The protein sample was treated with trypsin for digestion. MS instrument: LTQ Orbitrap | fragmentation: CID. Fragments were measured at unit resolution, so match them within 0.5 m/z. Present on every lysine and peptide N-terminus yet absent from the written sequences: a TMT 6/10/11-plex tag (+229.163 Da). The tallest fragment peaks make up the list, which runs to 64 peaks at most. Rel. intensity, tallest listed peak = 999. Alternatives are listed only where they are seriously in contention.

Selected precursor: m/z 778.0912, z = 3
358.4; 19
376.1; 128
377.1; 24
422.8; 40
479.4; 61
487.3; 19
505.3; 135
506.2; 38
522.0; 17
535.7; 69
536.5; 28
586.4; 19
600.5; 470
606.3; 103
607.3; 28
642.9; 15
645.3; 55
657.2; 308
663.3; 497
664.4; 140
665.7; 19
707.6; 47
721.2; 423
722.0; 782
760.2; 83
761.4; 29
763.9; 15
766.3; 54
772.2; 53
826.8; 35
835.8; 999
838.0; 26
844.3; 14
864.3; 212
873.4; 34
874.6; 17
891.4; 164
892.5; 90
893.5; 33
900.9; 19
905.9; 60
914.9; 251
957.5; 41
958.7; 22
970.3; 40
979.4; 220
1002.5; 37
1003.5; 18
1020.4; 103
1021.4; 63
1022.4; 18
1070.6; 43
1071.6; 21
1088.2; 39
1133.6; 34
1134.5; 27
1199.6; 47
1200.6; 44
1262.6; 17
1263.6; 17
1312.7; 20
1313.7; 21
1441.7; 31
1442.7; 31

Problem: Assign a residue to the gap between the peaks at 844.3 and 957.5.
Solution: A gap of 113.2 fits leucine or isoleucine (L/I), residue mass 113.1.

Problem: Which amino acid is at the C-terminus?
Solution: That is lysine (K).

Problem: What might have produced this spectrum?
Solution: REAEELIEIEIDGTEK (99%)

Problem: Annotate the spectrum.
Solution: [(376.1, "y1+ +K"), (505.3, "y2+ +E"), (606.3, "y3+ +T"), (663.3, "y4+ +G"), (891.4, "y6+ +ID"), (1020.4, "y7+ +E"), (1133.6, "y8+ +I"), (1262.6, "y9+ +E"), (844.3, "b5+"), (422.8, "b5++"), (957.5, "b6+ +L"), (479.4, "b6++"), (1070.6, "b7+ +I"), (535.7, "b7++"), (1199.6, "b8+ +E"), (600.5, "b8++"), (1312.7, "b9+ +I"), (657.2, "b9++"), (1441.7, "b10+ +E"), (721.2, "b10++"), (835.8, "b12++ +ID"), (864.3, "b13++ +G"), (914.9, "b14++ +T"), (979.4, "b15++ +E"), (645.3, "y4-H2O+"), (873.4, "y6-H2O+"), (1002.5, "y7-H2O+"), (377.1, "y1+ 13C"), (506.2, "y2+ 13C"), (607.3, "y3+ 13C"), (664.4, "y4+ 13C"), (892.5, "y6+ 13C"), (1003.5, "y7-H2O+ 13C"), (1021.4, "y7+ 13C"), (1071.6, "b7+ 13C"), (1134.5, "y8+ 13C"), (1200.6, "b8+ 13C"), (1442.7, "b10+ 13C")]

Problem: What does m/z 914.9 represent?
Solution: That peak, m/z 914.9, is b14++: the first 14 residues (REAEELIEIEIDGT), charge 2+.

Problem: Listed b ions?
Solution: b5, b6, b7, b8, b9, b10, b12, b13, b14 and b15.

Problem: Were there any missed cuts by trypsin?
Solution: Missed cleavages: 1; C-terminal to R1.